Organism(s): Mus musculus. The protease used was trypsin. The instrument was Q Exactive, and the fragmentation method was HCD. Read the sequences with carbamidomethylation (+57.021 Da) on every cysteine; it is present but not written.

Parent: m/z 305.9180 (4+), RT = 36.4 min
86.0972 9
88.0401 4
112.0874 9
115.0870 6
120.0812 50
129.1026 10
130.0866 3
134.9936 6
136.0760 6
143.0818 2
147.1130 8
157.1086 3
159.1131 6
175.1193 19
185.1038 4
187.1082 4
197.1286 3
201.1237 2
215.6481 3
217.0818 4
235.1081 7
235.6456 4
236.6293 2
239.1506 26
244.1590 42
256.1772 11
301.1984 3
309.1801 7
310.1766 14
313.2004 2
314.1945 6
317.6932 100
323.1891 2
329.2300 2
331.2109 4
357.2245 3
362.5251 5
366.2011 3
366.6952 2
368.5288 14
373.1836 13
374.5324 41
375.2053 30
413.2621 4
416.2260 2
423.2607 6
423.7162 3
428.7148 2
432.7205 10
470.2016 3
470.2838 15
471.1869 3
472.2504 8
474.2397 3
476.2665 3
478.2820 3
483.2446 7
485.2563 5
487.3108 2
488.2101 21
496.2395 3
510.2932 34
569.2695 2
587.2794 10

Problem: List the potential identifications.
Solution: VRTDDFGVRR
Match probability: 0.99

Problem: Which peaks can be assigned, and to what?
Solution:
  175.1193 y1
  215.6481 y3^2
  487.3108 y4
  244.1590 y4^2
  317.6932 y5^2
  375.2053 y6^2
  432.7205 y7^2
  483.2446 y8^2
  374.5324 y9^3
  256.1772 b2
  357.2245 b3
  472.2504 b4
  236.6293 b4^2
  587.2794 b5
  157.1086 y1-H2O
  314.1945 y2-NH3
  413.2621 y3-NH3
  470.2838 y4-NH3
  235.6456 y4-NH3^2
  309.1801 y5-NH3^2
  366.2011 y6-H2O^2
  366.6952 y6-NH3^2
  423.7162 y7-H2O^2
  474.2397 y8-H2O^2
  239.1506 b2-NH3
  569.2695 b5-H2O
  329.2300 a3
  217.0818 int. TD
  313.2004 int. GVR
  373.1836 int. RTD
  488.2101 int. RTDD
  88.0401 imm. D
  112.0874 imm. R-NH3
  120.0812 imm. F